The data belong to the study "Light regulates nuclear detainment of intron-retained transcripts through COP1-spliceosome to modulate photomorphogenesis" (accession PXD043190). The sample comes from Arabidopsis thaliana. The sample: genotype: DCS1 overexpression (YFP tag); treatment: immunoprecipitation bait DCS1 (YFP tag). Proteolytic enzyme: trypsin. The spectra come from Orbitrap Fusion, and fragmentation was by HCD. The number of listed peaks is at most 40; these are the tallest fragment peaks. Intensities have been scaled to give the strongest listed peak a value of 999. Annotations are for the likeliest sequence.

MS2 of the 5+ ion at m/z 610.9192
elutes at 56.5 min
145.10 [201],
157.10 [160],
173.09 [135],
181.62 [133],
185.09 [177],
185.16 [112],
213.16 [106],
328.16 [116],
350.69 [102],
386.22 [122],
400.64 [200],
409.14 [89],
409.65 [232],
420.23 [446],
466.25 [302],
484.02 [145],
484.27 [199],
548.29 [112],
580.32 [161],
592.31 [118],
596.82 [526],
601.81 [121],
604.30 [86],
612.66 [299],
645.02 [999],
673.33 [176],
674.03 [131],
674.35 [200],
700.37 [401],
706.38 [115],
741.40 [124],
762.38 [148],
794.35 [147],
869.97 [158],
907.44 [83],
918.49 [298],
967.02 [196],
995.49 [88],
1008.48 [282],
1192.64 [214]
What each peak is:
466.25	y4
700.37	y6
350.69	y6^2
548.29	y10^2
1192.64	y11
596.82	y11^2
869.97	y16^2
580.32	y16^3
918.49	y17^2
612.66	y17^3
967.02	y18^2
645.02	y18^3
674.03	y19^3
706.38	y20^3
173.09	b2
592.31	b6
145.10	a2
157.10	internal PS-CO
185.09	internal PS
420.23	internal PPPQ
Plausible peptides:
#1 TAPPPQPSSAPSPPPQIHAPPGQLPHPHGR 90%
Modifications: none; Monoisotopic mass: 3049.5635 Da; Error: -1.3 ppm; Backbone bonds with an ion: 11 of 29; Source protein: Metacaspase-1 (AMC1, Q7XJE6); Location: 50-79; Organism: Arabidopsis thaliana; Stretches of unproven order: T1-A2, P3-Q6, P7-A10, P15-A19, P21-L24, P25-H26, P27-R30